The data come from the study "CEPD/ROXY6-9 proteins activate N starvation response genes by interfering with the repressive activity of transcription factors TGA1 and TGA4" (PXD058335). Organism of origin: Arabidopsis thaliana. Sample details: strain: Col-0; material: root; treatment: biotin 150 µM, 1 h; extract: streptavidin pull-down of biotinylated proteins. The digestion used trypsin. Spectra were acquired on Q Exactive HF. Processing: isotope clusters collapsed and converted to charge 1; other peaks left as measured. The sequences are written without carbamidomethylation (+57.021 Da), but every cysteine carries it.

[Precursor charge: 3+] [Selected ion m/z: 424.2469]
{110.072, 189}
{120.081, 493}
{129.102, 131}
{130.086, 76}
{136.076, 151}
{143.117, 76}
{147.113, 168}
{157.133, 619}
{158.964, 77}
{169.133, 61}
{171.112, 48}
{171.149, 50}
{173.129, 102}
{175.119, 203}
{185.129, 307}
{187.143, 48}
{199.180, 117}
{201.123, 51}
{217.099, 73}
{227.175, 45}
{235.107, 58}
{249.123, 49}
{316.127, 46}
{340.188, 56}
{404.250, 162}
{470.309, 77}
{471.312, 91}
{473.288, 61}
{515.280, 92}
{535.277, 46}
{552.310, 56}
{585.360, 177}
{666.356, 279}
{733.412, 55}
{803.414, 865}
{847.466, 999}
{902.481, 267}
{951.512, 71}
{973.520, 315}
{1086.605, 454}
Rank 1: ALLAVHNYTLR (near certain)
Molecular formula: C58H95N17O15; Mass error: -0.4 ppm; Share of listed intensity explained: 54%; Bond coverage: 7 of 10; Observed mass: 1269.719 Da; Order not shown by the fragments: A1-L2, Y8-L10
Peak annotations: 110.072 is imm. H; 136.076 is imm. Y; 143.117 is int AV-CO; 157.133 is a2; 171.112 is int AV; 175.119 is y1; 185.129 is b2; 199.180 is int LL-CO; 227.175 is int LL; 552.310 is y4; 666.356 is y5; 803.414 is y6; 902.481 is y7; 973.520 is y8; 1086.605 is y9